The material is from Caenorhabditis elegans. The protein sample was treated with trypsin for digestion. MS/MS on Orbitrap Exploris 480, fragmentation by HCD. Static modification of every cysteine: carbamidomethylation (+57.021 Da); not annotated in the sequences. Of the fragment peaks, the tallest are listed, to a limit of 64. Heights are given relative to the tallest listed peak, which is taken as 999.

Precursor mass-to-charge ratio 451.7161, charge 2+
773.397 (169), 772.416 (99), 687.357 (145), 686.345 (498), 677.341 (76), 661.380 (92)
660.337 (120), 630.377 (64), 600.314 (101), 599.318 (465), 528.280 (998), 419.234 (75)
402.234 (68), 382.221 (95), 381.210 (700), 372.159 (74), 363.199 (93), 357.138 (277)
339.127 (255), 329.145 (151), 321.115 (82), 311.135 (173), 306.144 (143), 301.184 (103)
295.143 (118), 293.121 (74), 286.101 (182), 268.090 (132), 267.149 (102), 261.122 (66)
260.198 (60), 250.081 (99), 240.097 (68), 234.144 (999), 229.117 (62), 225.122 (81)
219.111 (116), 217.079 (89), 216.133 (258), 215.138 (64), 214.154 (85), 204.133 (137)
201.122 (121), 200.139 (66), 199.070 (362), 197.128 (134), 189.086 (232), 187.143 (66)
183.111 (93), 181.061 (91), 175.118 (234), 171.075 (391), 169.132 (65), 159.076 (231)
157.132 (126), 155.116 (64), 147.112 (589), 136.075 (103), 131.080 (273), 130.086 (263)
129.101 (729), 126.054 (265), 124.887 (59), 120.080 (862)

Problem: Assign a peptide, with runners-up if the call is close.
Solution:
1) ESSAFFSK	99%

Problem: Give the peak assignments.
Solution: 120.080 F immonium, 129.101 y1-H2O, 130.086 y1-NH3, 131.080 SA-CO internal, 147.112 y1, 159.076 SA internal, 189.086 a2, 199.070 b2-H2O, 216.133 y2-H2O, 217.079 b2, 219.111 AF internal, 234.144 y2, 267.149 FF-CO internal, 286.101 b3-H2O, 295.143 FF internal, 306.144 SAF internal, 357.138 b4-H2O, 363.199 y3-H2O, 381.210 y3, 528.280 y4, 599.318 y5, 686.345 y6

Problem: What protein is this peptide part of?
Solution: Arf-GAP with ANK repeat and PH domain-containing protein cnt-1 (cnt-1, Q9XXH8), residues 211 to 218.

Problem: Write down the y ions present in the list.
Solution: y1, y2, y3, y4, y5 and y6.